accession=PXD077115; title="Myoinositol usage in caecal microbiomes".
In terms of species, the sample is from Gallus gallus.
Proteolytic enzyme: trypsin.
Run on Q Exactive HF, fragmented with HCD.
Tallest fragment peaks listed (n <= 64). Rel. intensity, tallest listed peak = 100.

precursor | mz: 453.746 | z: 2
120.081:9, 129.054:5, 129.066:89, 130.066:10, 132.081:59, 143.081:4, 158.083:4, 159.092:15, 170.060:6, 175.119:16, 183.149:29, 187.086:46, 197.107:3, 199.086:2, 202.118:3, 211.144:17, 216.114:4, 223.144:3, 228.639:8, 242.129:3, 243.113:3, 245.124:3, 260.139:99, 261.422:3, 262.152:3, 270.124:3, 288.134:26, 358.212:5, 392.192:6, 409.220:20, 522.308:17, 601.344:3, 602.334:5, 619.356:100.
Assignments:
y_1 +R	175.119
y_2 +S	262.152
y_3 +F	409.220
y_4 +L	522.308
y_5 +P	619.356
b_2 +TW	288.134
y_2-NH3	245.124
y_3-NH3	392.192
y_5-H2O	601.344
y_5-NH3	602.334
b_2-H2O	270.124
a_2	260.139
int. PL-CO	183.149
int. PL	211.144
int. PLF	358.212
F immonium	120.081
W immonium	159.092
Plausible peptides:
1. TWPLFSR | 0.99
Modified residues: none
Elemental formula: C44H63N11O10
Share of listed intensity explained: 60%
Bond coverage: 5 of 6
Organism: Gallus gallus
Precursor neutral mass: 905.477 Da